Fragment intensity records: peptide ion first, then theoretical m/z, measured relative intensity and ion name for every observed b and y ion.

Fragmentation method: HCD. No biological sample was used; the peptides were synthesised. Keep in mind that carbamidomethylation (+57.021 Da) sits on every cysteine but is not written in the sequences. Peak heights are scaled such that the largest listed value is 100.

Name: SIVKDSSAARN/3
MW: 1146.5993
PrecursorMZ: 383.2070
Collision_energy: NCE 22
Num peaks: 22
133.061 2 y1
180.603 1 y3(2+)
201.123 36 b2
216.122 5 y4(2+)
259.638 1 y5(2+)
289.162 5 y2
300.192 1 b3
315.676 1 b6(2+)
360.199 39 y3
424.715 28 y8(2+)
430.230 3 b9(2+)
431.236 35 y4
474.249 100 y9(2+)
508.280 1 b10(2+)
518.268 10 y5
530.791 4 y10(2+)
543.314 2 b5
605.300 9 y6
630.346 3 b6
717.378 4 b7
720.327 34 y7
848.422 2 y8

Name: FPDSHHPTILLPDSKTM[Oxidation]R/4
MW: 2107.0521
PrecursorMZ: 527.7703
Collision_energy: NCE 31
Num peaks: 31
175.119 18 y1
245.128 3 b2
276.152 10 y4(2+)
319.668 100 y5(2+)
322.154 3 y2
361.156 4 b6(2+)
377.182 4 y6(2+)
423.202 44 y3
425.708 89 y7(2+)
460.206 3 b8(2+)
463.259 28 y12(3+)
482.250 17 y8(2+)
508.945 4 y13(3+)
516.749 18 b9(2+)
538.792 5 y9(2+)
551.297 5 y4
573.291 37 b10(2+)
583.642 5 y15(3+)
584.246 12 b5
595.334 15 y10(2+)
621.984 19 y16(3+)
629.833 13 b11(2+)
638.329 19 y5
645.858 12 y11(2+)
654.335 26 y17(3+)
694.384 25 y12(2+)
721.305 23 b6
735.872 4 b13(2+)
753.356 15 y6
850.409 97 y7
963.493 10 y8

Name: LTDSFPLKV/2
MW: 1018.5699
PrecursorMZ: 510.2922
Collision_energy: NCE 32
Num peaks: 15
118.086 3 y1
215.139 40 b2
246.181 46 y2
330.166 5 b3
359.265 5 y3
417.198 4 b4
453.750 2 y8(2+)
456.318 100 y4
564.266 3 b5
603.386 18 y5
661.319 5 b6
690.419 30 y6
774.403 2 b7
805.445 97 y7
906.493 77 y8

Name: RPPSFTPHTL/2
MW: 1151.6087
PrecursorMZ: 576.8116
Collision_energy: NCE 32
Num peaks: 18
132.102 3 y1
233.150 15 y2
254.161 2 b2
343.685 15 b6(2+)
370.208 8 y3
392.211 14 b7(2+)
438.246 5 b4
460.741 63 b8(2+)
467.261 9 y4
498.761 2 y9(2+)
511.264 55 b9(2+)
568.309 54 y5
585.314 12 b5
686.362 100 b6
783.415 5 b7
899.462 1 y8
920.474 21 b8
996.515 6 y9

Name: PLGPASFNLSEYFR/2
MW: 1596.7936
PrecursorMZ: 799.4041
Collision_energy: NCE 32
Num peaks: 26
175.119 12 y1
211.144 30 b2
268.166 33 b3
322.187 7 y2
365.218 2 b4
436.255 7 b5
485.251 17 y3
523.287 4 b6
538.264 1 y8(2+)
581.780 1 y9(2+)
614.293 11 y4
665.825 36 y11(2+)
694.336 30 y12(2+)
701.325 48 y5
750.878 5 y13(2+)
784.399 2 b8
814.409 27 y6
897.483 2 b9
928.452 52 y7
1075.521 52 y8
1113.557 1 b11
1162.553 69 y9
1233.590 28 y10
1330.643 43 y11
1387.664 100 y12
1500.748 15 y13

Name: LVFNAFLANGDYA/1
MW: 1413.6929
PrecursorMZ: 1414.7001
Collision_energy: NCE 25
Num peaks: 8
545.308 60 b5
692.377 100 b6
723.331 65 y7
805.461 57 b7
870.399 39 y8
876.498 80 b8
990.541 37 b9
1162.589 30 b11

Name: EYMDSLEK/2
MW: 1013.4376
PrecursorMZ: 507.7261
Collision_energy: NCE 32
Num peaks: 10
147.113 21 y1
276.155 25 y2
293.113 6 b2
361.673 8 y6(2+)
389.239 11 y3
443.205 2 y7(2+)
476.271 46 y4
591.298 100 y5
722.339 78 y6
885.402 6 y7

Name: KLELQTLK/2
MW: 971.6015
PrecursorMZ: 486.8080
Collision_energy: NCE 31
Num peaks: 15
147.113 70 y1
242.186 15 b2
260.197 15 y2
306.689 4 b5(2+)
357.213 4 b6(2+)
361.245 20 y3
371.229 6 b3
484.313 7 b4
489.303 12 y4
602.387 28 y5
612.372 8 b5
713.419 27 b6
731.430 100 y6
826.503 16 b7
844.514 98 y7

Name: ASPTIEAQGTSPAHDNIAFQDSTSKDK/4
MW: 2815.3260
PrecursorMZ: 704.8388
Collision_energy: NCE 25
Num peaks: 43
147.113 5 y1
159.076 37 b2
256.129 5 b3
262.140 4 y2
289.661 1 y5(2+)
333.177 6 y6(2+)
357.177 6 b4
390.690 6 y7(2+)
454.720 6 y8(2+)
470.261 4 b5
477.267 4 y4
528.254 11 y9(2+)
535.922 4 y14(3+)
563.772 6 y10(2+)
578.314 5 y5
591.952 19 y16(3+)
599.304 2 b6
620.314 3 y11(2+)
620.962 7 y17(3+)
673.652 16 y19(3+)
716.338 11 y20(3+)
734.849 4 y13(2+)
740.017 18 y21(3+)
780.373 22 y7
783.031 24 y22(3+)
798.399 2 b8
803.379 11 y14(2+)
820.726 19 y23(3+)
838.897 3 y15(2+)
854.409 14 y24(3+)
855.421 10 b9
881.424 10 b18(2+)
886.760 47 y25(3+)
887.424 100 y16(2+)
908.432 9 y8
930.940 11 y17(2+)
981.464 5 y18(2+)
1009.974 18 y19(2+)
1055.500 7 y9
1074.004 4 y20(2+)
1109.522 6 y21(2+)
1126.537 5 y10
1174.043 4 y22(2+)

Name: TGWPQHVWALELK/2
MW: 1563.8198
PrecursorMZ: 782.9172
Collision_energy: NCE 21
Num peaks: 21
147.113 7 y1
260.197 14 y2
345.156 14 b3
389.239 5 y3
502.324 3 y4
570.267 22 b5
573.361 3 y5
588.801 2 b10(2+)
610.843 100 y10(2+)
653.322 5 b11(2+)
703.883 20 y11(2+)
707.326 4 b6
709.864 2 b12(2+)
732.393 2 y12(2+)
759.440 10 y6
806.394 6 b7
858.508 6 y7
1176.595 5 b10
1220.679 24 y10
1305.637 10 b11
1418.722 3 b12